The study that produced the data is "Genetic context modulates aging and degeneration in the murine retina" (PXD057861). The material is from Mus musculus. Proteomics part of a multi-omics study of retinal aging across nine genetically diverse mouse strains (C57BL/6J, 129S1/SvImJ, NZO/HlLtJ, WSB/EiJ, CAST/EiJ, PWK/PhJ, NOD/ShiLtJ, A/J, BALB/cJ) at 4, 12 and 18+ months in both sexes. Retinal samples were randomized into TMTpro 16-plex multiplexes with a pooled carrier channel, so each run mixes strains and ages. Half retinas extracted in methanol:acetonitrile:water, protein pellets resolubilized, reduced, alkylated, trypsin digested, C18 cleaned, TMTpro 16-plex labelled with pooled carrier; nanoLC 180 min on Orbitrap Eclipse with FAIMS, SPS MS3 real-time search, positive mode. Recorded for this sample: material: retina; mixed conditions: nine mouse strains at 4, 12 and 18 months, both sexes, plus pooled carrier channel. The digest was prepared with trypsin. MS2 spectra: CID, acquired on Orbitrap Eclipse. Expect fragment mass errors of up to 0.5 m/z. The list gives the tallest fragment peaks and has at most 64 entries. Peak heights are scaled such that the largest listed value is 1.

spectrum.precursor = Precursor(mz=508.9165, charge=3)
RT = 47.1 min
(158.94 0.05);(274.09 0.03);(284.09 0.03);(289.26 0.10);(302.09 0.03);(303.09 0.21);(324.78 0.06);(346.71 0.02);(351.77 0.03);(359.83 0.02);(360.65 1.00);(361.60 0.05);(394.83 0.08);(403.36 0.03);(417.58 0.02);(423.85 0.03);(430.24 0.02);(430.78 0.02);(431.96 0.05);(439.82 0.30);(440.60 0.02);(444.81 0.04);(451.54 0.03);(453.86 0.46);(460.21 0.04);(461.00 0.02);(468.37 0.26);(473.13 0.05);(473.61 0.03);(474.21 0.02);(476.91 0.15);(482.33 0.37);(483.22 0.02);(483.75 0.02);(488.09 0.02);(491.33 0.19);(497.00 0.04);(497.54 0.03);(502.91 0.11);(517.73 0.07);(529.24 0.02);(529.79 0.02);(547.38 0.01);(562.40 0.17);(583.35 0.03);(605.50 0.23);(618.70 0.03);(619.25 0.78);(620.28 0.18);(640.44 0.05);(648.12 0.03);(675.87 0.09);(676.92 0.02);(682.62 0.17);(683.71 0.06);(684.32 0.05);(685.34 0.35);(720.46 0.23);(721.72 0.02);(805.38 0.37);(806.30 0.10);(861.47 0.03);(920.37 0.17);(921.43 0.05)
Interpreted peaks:
- 360.65: b(3)^2 or y(3)
- 403.36: y(7)^2
- 453.86: b(4)^2
- 468.37: b(1)
- 482.33: b(5)^2
- 491.33: y(4)
- 529.24: y(9)^2
- 562.40: y(5)
- 583.35: b(7)^2
- 605.50: b(2)
- 619.25: y(6)
- 620.28: y(6) 13C
- 640.44: b(8)^2
- 675.87: b(9)^2
- 720.46: b(3)
- 805.38: y(7)
- 806.30: y(7) 13C
- 920.37: y(8)
- 921.43: y(8) 13C
Interpretation: (tmtpro)-YHDWGAMNAR (very strong)
Modifications: a TMTpro tag on the N-terminus
Mass error: +0.8 ppm
Intensity explained: 65%
Cleavages seen: 9 of 9
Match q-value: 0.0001
Precursor neutral mass: 1523.728 Da